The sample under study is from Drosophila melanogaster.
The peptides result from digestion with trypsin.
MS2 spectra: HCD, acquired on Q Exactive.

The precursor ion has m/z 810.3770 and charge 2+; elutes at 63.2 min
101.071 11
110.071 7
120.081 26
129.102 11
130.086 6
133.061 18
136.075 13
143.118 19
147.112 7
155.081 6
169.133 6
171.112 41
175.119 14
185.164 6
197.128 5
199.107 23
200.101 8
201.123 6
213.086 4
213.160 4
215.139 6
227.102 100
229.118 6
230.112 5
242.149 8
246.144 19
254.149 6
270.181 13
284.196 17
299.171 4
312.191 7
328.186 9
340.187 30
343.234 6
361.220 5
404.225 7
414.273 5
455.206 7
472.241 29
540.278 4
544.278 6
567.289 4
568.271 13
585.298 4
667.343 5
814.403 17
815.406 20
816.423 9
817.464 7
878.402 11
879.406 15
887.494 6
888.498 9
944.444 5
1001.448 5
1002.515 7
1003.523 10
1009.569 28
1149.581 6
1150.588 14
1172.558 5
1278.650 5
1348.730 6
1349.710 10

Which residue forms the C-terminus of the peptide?
Asparagine, N.

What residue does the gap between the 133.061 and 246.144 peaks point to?
Difference 113.083, in line with leucine or isoleucine (L/I) (residue mass 113.084).

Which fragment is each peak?
133.06	y1
246.14	y2
472.24	y4
230.11	b2
585.30	b5
944.44	b8
1001.45	b9
229.12	y2-NH3
455.21	y4-NH3
213.09	b2-NH3
567.29	b5-H2O
568.27	b5-NH3
101.07	a1
340.19	internal PEI
120.08	imm. F

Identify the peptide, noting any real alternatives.
QTQNITEEGFPEIN
Conf.: 90%

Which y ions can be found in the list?
y1, y2 and y4.

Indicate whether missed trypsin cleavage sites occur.
None present.